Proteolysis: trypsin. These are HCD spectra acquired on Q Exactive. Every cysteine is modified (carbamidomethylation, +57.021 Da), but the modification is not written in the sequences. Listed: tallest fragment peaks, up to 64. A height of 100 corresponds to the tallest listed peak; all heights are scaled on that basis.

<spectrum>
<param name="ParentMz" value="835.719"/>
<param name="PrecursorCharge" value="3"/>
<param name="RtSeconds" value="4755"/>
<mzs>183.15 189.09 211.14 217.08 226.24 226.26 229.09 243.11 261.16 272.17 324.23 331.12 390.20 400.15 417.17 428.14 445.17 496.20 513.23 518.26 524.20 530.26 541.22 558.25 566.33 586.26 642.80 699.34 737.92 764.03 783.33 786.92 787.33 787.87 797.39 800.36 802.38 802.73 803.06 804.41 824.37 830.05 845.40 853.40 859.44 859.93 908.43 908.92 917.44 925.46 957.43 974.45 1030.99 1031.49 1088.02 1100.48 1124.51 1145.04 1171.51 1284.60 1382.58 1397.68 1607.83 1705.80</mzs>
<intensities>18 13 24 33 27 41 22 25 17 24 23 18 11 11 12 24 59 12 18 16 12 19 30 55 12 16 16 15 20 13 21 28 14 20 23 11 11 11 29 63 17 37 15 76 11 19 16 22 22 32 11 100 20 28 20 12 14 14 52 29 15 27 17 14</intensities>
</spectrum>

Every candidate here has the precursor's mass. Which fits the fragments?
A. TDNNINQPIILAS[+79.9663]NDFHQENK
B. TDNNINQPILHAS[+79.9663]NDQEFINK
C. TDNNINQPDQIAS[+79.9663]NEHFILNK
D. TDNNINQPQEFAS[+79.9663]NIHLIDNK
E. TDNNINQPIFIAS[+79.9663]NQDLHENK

It's A: TDNNINQPIILAS[+79.9663]NDFHQENK. Count the b and y ions that match: 17 for A, 14 for B, 13 for C, 13 for D and 14 for E.

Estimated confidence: 99%
Fragment assignments:
m/z 974.45: y(16)++
m/z 853.40: y(14)++
m/z 804.41: y(14)-H3PO4++
m/z 445.17: b(4)
m/z 558.25: b(5)
m/z 1171.51: y(10)-H3PO4
m/z 830.05: precursor-NH3+++
m/z 217.08: b(2)
m/z 925.46: y(16)-H3PO4++
m/z 541.22: b(5)-NH3
m/z 803.06: precursor-H3PO4+++
m/z 1284.60: y(11)-H3PO4
m/z 1031.49: y(17)++ isotope
m/z 1397.68: y(12)-H3PO4
m/z 243.11: NQ internal
m/z 211.14: PI internal
m/z 428.14: b(4)-NH3
m/z 324.23: PII internal
m/z 229.09: NN internal
m/z 908.92: y(15)-NH3++
m/z 917.44: y(15)++
m/z 783.33: b(7)-NH3
m/z 1088.02: y(18)++
m/z 1030.99: y(17)++
m/z 530.26: a(5)
m/z 183.15: PI-CO internal
m/z 331.12: b(3)
m/z 261.16: y(2)
m/z 1607.83: y(14)-H3PO4
m/z 642.80: y(11)-H3PO4++
m/z 586.26: y(10)-H3PO4++
m/z 518.26: y(4)
m/z 908.43: y(15)-H2O++
m/z 699.34: y(12)-H3PO4++
m/z 1382.58: y(11)
m/z 1145.04: y(19)++
m/z 1705.80: y(14)
m/z 189.09: a(2)
m/z 1100.48: y(9)-H3PO4
m/z 417.17: a(4)
m/z 802.38: y(6)
m/z 800.36: b(7)
m/z 390.20: y(3)